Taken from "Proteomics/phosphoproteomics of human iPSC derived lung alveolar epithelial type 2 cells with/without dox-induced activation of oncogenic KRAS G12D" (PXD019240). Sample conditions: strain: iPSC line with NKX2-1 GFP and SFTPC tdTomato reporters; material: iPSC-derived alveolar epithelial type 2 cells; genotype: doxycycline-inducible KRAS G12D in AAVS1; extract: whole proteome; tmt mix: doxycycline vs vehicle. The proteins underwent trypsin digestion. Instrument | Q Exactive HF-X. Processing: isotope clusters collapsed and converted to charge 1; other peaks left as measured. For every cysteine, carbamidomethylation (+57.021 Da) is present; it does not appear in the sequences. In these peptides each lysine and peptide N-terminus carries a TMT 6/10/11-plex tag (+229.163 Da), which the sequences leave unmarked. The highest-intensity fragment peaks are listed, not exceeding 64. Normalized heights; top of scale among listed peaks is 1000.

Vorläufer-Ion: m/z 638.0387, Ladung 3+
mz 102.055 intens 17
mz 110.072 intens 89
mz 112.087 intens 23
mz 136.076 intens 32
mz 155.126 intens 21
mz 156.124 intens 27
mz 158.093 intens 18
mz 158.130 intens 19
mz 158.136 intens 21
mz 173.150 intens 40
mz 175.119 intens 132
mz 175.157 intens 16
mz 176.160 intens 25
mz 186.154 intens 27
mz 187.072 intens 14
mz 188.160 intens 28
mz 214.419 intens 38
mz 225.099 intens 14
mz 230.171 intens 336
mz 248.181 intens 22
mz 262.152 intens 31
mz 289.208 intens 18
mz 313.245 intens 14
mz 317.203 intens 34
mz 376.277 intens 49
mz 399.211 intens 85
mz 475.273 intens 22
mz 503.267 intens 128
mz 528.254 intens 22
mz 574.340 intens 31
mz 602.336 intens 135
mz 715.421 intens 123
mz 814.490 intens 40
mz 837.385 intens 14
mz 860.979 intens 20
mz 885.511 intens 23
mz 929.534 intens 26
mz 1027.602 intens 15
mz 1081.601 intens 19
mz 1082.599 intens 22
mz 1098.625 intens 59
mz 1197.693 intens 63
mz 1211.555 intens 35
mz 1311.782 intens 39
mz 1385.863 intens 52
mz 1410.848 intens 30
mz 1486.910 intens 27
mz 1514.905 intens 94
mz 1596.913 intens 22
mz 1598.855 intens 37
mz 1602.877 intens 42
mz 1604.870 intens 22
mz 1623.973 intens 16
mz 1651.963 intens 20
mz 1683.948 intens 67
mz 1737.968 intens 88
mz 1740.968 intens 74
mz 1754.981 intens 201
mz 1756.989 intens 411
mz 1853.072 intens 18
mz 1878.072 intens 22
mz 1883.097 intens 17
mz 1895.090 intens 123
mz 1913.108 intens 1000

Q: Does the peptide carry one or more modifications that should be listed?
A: No, nothing to report.

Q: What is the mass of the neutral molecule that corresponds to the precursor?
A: 1911.094 Da, from (m/z − 1.00728) × 3.

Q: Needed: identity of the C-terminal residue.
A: Arginine, i.e. R.

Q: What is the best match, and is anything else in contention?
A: SGEVLVNVKEHSR
Estimated confidence: 99%
Also possible: none

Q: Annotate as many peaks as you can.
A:
102.055 → imm(E)
110.072 → imm(H)
112.087 → imm(R-NH3)
158.093 → y(1)-NH3
175.119 → y(1)
230.171 → intact tag
262.152 → y(2)
289.208 → a(1)
317.203 → b(1)
399.211 → y(3)
475.273 → a(3)
503.267 → b(3)
528.254 → y(4)
574.340 → a(4)
602.336 → b(4)
715.421 → b(5)
814.490 → b(6)
885.511 → y(5)
1027.602 → b(8)
1081.601 → y(7)-NH3
1082.599 → y(7)-NH3 isotope
1098.625 → y(7)
1197.693 → y(8)